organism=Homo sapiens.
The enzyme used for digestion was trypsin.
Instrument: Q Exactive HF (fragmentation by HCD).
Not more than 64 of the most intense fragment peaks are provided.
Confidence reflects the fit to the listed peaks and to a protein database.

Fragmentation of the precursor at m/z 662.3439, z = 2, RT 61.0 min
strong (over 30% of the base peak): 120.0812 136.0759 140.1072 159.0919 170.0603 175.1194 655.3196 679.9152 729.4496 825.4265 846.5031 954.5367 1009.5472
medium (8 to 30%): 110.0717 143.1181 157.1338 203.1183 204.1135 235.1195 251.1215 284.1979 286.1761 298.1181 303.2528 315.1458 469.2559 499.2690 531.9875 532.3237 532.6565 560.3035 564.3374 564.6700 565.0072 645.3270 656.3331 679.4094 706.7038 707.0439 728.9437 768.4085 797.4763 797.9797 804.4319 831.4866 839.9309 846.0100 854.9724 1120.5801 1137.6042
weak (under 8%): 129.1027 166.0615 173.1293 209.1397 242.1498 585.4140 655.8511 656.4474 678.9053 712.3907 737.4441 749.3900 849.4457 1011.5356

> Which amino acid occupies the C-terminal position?
Arginine, written R.

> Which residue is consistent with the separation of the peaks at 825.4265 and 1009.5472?
The distance between the peaks is 184.1207, which fits the residue mass of lysine (K) with propionylation, 184.1212.

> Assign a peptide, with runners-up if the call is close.
WQK(prop)GIGEFFR
Estimated confidence: fairly confident

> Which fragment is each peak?
1009.5472	y8
825.4265	y7
175.1194	y1
159.0919	immonium W
120.0812	immonium F
655.3196	y5
1120.5801	y9-NH3
298.1181	b2-NH3
560.3035	y9-H2O++
768.4085	y6
499.2690	b3
469.2559	y3
1137.6042	y9
315.1458	b2

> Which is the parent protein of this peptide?
PCNA-associated factor (PCLAF, Q15004), residues 61 to 70.